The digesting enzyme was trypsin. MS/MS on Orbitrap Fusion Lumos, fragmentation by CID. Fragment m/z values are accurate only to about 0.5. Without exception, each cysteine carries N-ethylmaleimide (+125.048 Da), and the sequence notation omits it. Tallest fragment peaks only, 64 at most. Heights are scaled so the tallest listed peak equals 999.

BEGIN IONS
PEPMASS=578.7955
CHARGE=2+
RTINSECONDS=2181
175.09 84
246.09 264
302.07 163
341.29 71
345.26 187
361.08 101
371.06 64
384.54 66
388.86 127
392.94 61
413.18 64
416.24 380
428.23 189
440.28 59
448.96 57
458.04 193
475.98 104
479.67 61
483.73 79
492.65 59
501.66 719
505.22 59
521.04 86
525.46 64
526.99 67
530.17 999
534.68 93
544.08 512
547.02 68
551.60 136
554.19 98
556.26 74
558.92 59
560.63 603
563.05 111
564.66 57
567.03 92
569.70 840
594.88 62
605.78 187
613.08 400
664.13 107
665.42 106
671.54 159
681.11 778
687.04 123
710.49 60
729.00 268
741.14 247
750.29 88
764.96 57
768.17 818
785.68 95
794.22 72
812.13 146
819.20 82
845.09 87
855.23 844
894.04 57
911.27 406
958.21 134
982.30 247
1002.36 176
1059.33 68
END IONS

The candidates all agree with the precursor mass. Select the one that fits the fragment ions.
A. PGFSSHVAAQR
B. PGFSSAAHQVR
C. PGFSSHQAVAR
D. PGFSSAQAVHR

The peptide is PGFSSHQAVAR (C).

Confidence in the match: high, 99%
Peaks accounted for: 175.09 is y1 | 246.09 is y2 | 302.07 is b3 | 341.29 is y6^2+ | 345.26 is y3 | 361.08 is a4 | 371.06 is b4-H2O | 384.54 is y7^2+ | 388.86 is b4 | 416.24 is y4 | 428.23 is y8^2+ | 458.04 is b5-H2O | 475.98 is b5 | 501.66 is y9^2+ | 526.99 is y5-NH3 | 530.17 is y10^2+ | 544.08 is y5 | 569.70 is p-H2O^2+ | 613.08 is b6 | 664.13 is y6-NH3 | 681.11 is y6 | 741.14 is b7 | 750.29 is y7-H2O | 768.17 is y7 | 794.22 is b8-H2O | 812.13 is b8 | 855.23 is y8 | 911.27 is b9 | 982.30 is b10 | 1002.36 is y9 | 1059.33 is y10